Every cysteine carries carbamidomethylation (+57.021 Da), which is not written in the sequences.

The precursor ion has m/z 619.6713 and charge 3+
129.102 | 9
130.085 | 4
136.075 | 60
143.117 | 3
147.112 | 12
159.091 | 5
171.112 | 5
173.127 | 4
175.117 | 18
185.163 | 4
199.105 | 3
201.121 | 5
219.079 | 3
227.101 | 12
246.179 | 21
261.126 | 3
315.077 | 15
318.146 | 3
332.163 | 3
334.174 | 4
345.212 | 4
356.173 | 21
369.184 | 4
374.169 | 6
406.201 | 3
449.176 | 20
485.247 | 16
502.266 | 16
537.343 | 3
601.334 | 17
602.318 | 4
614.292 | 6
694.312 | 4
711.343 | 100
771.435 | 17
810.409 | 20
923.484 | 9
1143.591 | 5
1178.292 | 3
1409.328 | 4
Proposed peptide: VAM[+15.9949]LAVIGYIVPEFYR [99%]
Mods: oxidation on M3; Monoisotopic mass: 1855.9906 Da; Precursor error: +0.8 ppm; Explained intensity: 74%; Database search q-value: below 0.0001; Source protein: Protein fucoxanthin chlorophyll a/c protein (Lhcf15, B7G8Q1); Protein's organism: Phaeodactylum tricornutum
Interpreted peaks:
129.102 | 9 none
130.085 | 4 none
136.075 | 60 imm Y
143.117 | 3 a2
147.112 | 12 none
159.091 | 5 none
171.112 | 5 b2
173.127 | 4 none
175.117 | 18 y1
185.163 | 4 none
199.105 | 3 internal PE-CO
201.121 | 5 none
219.079 | 3 internal AM[+15.9949]
227.101 | 12 internal PE
246.179 | 21 none
261.126 | 3 internal M[+15.9949]L
315.077 | 15 none
318.146 | 3 b3
332.163 | 3 internal AM[+15.9949]L
334.174 | 4 internal IGY
345.212 | 4 none
356.173 | 21 y5++
369.184 | 4 none
374.169 | 6 internal PEF
406.201 | 3 none
449.176 | 20 none
485.247 | 16 y3
502.266 | 16 b5
537.343 | 3 none
601.334 | 17 b6
602.318 | 4 none
614.292 | 6 y4
694.312 | 4 y5-NH3
711.343 | 100 y5
771.435 | 17 b8
810.409 | 20 y6
923.484 | 9 y7
1143.591 | 5 y9
1178.292 | 3 none
1409.328 | 4 none

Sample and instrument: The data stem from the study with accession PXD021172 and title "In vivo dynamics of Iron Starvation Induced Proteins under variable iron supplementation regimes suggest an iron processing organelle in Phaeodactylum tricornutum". The origin of the sample is Phaeodactylum tricornutum. The sample: material: cells. Cleaved with trypsin. The experiment used Q Exactive Plus as its mass spectrometer.